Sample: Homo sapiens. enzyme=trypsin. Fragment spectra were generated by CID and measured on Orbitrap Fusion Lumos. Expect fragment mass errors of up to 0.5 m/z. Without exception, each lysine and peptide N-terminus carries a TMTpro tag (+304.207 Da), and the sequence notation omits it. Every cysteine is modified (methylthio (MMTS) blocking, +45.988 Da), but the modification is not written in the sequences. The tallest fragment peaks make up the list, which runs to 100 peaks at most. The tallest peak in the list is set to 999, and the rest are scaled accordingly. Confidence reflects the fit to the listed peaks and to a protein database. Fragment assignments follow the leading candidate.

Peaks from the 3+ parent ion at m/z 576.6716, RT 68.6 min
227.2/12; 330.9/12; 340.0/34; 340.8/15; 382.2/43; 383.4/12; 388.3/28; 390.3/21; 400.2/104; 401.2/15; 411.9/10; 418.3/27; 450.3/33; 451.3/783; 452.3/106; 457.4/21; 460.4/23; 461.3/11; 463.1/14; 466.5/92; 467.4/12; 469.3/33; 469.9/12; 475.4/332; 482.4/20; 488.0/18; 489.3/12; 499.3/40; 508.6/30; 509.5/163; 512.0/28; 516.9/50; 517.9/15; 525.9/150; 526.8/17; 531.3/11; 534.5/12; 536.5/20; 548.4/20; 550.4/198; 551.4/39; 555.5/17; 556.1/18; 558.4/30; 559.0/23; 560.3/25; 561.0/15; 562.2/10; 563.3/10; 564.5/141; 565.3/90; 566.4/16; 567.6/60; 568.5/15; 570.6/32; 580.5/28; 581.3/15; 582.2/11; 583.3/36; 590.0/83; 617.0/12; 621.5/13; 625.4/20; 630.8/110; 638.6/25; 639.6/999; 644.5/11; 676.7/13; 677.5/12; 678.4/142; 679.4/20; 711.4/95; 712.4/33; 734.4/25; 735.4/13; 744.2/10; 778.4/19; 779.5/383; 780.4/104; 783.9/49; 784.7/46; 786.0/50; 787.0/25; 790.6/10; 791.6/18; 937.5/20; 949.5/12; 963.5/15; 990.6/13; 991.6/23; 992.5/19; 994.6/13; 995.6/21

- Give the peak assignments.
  {"451.3": "y1 +K", "550.4": "y2 +V", "678.4": "y3 +Q", "475.4": "y6++ +PSS", "583.3": "b2 +MF", "779.5": "b4 +PV", "482.4": "b6++ +PS", "525.9": "b7++ +S", "590.0": "b8++ +Q", "639.6": "b9++ +V", "466.5": "y6-H2O++", "564.5": "y8-H2O++", "630.8": "b9-H2O++ or b9-NH3++", "452.3": "y1 M+1", "551.4": "y2 M+1", "679.4": "y3 M+1", "780.4": "b4 M+1"}

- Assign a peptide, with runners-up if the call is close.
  {"MFPVPSSQVK": 0.98}